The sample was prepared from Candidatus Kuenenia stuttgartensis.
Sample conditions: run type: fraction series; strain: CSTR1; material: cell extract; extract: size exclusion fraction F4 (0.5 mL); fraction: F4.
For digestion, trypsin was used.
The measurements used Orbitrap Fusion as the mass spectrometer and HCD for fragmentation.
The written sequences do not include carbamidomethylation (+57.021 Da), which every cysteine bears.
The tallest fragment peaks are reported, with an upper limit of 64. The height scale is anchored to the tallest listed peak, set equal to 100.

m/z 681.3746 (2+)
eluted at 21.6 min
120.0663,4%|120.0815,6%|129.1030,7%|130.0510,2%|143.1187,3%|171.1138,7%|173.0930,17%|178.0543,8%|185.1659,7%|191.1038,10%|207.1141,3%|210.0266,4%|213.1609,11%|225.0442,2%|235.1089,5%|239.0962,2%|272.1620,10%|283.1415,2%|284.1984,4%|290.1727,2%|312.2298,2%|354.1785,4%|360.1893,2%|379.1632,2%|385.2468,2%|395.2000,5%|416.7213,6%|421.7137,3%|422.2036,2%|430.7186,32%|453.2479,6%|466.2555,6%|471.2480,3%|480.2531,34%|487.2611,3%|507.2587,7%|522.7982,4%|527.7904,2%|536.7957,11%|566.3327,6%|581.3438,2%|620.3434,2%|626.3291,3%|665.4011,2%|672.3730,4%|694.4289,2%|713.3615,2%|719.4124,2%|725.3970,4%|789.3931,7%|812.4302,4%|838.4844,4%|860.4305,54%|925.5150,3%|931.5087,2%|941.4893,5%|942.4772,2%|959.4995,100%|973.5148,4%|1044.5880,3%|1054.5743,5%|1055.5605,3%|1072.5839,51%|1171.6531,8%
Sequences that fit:
1. FSGSKPNAAVLVAT [99%]
Elemental formula: C61H100N16O19
Share of listed intensity explained: 85%
Bonds covered: 9 of 13
Protein: Formate--tetrahydrofolate ligase (ftsH, Q1PUK7)
Protein positions: 339-352
Observed mass: 1360.735 Da
Residues whose order the peaks leave open: F1-S2, G3-S4, P6-A8
Assigned peaks: 120.0663 y1; 120.0815 imm. F; 143.1187 int. AV-CO; 171.1138 int. AV; 173.0930 y2-H2O; 185.1659 int. VL-CO; 191.1038 y2; 207.1141 a2; 213.1609 int. VL; 235.1089 b2; 272.1620 y3-H2O; 283.1415 int. PNA; 284.1984 int. AVL; 290.1727 y3; 312.2298 int. VLV; 354.1785 int. PNAA; 360.1893 int. SGSK; 379.1632 b4; 385.2468 y4-H2O; 395.2000 b8^2; 421.7137 b9-H2O^2; 422.2036 b9-NH3^2; 430.7186 b9^2; 453.2479 int. PNAAV; 471.2480 b10-H2O^2; 480.2531 b10^2; 507.2587 b5; 527.7904 b11-H2O^2; 536.7957 b11^2; 566.3327 int. PNAAVL; 672.3730 p-H2O^2; 789.3931 b8; 860.4305 b9; 931.5087 a10; 941.4893 b10-H2O; 942.4772 b10-NH3; 959.4995 b10; 1044.5880 a11; 1054.5743 b11-H2O; 1055.5605 b11-NH3; 1072.5839 b11; 1171.6531 b12